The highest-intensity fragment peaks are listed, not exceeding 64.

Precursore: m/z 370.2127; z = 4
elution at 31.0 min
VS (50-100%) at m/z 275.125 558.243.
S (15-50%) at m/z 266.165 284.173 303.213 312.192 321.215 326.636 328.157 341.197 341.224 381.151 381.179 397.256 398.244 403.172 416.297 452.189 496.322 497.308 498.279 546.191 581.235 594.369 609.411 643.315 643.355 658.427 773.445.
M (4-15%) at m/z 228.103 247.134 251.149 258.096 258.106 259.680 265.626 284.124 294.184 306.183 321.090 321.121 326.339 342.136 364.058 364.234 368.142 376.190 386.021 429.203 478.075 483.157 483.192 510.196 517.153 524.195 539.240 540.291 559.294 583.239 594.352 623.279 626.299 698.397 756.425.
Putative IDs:
  HHPGEPLTLVIHK 99%
Modified residues: none | Matched intensity: 34% | Backbone bonds with an ion: 8 of 12 | Order not fixed by the main ion series: P3-G4, L7-T8, H12-K13
Peak assignments: a2 = 247.134; b2 = 275.125; internal PGE = 284.124; y2 = 284.173; internal PLT-H2O = 294.184; internal PLT = 312.192; b6²⁺ = 328.157; internal PGEP = 381.179; y3 = 397.256; b4 = 429.203; y4 = 496.322; b5 = 558.243; y5 = 609.411

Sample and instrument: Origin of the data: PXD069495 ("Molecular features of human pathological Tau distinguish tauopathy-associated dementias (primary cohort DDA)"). Taxonomy: Homo sapiens. Sample conditions: material: cerebral cortex; clinical group: chronic traumatic encephalopathy; extract: sarkosyl-insoluble fraction. enzyme=trypsin. Spectra were acquired on timsTOF Pro.